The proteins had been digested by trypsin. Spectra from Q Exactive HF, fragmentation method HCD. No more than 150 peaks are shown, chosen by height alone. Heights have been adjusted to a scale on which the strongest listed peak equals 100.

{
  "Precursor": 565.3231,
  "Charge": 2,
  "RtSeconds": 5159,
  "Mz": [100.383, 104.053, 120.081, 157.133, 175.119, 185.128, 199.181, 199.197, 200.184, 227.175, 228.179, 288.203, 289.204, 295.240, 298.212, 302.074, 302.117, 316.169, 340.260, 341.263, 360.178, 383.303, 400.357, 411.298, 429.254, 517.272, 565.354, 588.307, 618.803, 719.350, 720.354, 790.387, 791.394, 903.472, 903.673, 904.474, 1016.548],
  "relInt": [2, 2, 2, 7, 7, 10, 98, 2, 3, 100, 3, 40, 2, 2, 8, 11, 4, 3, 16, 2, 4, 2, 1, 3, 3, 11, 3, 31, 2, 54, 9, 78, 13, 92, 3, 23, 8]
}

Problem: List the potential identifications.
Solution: ILLAMANDLR, probability 0.99

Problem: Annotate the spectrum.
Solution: b2 (227.175), a2 (199.181), y8 (903.472), y7 (790.387), y6 (719.350), y2 (288.203), y5 (588.307), y8+i (904.474), b3 (340.260), y7+i (791.394), y4 (517.272), internal LA (185.128), y6+i (720.354), internal LLA (298.212), y9 (1016.548), y1 (175.119), internal LA-CO (157.133), y6(2+) (360.178), b4 (411.298), a2+i (200.184), internal LAM (316.169), b2+i (228.179), internal LLAM (429.254), y2+i (289.204), a4 (383.303), Imm-M (104.053), b3+i (341.263)

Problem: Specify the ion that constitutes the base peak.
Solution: The m/z 227.175 peak is b2, meaning the first 2 residues (IL), charge 1+.

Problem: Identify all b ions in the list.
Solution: b2, b3 and b4.

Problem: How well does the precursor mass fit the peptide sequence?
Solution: We calculate m/z 565.3235, so the error is -0.8 ppm.

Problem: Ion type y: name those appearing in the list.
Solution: y1, y2, y4, y5, y6, y7, y8 and y9.